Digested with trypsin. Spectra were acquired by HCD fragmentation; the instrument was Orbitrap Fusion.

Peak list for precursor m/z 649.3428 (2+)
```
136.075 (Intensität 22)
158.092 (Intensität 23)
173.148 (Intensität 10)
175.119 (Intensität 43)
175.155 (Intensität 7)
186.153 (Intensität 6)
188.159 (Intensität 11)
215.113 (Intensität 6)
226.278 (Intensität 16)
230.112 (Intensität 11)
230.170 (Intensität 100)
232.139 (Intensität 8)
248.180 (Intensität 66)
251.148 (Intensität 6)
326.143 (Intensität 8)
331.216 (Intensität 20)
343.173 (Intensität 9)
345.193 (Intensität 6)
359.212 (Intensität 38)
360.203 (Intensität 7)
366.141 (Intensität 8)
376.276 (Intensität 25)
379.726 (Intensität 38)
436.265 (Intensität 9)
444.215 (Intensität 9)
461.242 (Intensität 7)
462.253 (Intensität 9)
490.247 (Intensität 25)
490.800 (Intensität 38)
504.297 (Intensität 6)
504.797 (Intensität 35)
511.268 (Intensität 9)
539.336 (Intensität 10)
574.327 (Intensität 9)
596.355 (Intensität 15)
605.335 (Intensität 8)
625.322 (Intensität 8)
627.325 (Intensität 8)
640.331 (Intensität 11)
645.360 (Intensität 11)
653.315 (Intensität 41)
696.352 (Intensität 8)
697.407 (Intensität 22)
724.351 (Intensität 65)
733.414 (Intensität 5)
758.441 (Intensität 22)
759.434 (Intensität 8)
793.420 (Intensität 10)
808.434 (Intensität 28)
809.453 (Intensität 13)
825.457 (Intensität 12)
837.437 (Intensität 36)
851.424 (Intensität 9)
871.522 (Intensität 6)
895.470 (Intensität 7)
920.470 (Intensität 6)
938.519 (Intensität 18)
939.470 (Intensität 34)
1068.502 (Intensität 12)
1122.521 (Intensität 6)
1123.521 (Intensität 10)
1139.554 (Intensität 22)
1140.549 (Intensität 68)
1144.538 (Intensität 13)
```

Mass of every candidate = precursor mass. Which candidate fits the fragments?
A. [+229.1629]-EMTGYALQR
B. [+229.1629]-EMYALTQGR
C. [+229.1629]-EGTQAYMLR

Candidate B. For the b and y ions, the match counts are 5 for A, 13 for B and 3 for C.

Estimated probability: 0.99
Assigned peaks:
y1	175.119
y2	232.139
y3	360.203
y4	461.242
y5	574.327
y6	645.360
y7	808.434
y8	939.470
b1	359.212
b2	490.247
b3	653.315
b4	724.351
b5	837.437
y1-NH3	158.092
y2-NH3	215.113
y3-NH3	343.173
y4-NH3	444.215
b6-H2O	920.470
a1	331.216
a2	462.253
a3	625.322
a4	696.352
precursor-H2O++	640.331
immonium Y	136.075
cleaved tag	230.170